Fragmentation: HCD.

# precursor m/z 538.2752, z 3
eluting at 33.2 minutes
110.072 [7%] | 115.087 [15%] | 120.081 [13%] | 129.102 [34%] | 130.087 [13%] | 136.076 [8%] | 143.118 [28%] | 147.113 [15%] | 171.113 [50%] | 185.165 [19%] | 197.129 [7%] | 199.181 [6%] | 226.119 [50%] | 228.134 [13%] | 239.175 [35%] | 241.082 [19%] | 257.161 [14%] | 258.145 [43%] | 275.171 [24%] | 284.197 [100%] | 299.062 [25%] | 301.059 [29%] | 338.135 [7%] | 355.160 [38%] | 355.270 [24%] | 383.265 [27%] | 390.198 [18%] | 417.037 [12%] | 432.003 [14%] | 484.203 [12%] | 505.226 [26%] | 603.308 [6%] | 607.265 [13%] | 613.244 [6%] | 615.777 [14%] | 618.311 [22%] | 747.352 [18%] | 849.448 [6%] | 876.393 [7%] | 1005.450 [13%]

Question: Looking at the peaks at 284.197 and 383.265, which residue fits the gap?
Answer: The residue mass of valine (V) is 99.068, which matches the gap of 99.068.

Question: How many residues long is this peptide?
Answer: 14 residues long.

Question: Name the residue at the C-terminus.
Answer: Lysine, written K.

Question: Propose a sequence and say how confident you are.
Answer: VALVPQEEELDDQK, probability 99%

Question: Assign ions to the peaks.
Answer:
mz,ion
147.113,y1
275.171,y2
390.198,y3
505.226,y4
618.311,y5
747.352,y6
876.393,y7
615.777,y10^2+
171.113,b2
284.197,b3
383.265,b4
129.102,y1-18
130.087,y1-17
257.161,y2-18
258.145,y2-17
607.265,y10-17^2+
143.118,a2
355.270,a4
197.129,internal-VP
226.119,internal-PQ
355.160,internal-PQE
484.203,internal-PQEE
613.244,internal-PQEEE

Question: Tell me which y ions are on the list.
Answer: y1, y2, y3, y4, y5, y6, y7 and y10.

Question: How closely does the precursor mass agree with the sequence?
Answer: Using the theoretical m/z of 538.2737, one obtains an error of +2.8 ppm.

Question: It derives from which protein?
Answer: X-ray repair cross-complementing protein 6 (XRCC6, P12956), residues 411 to 424.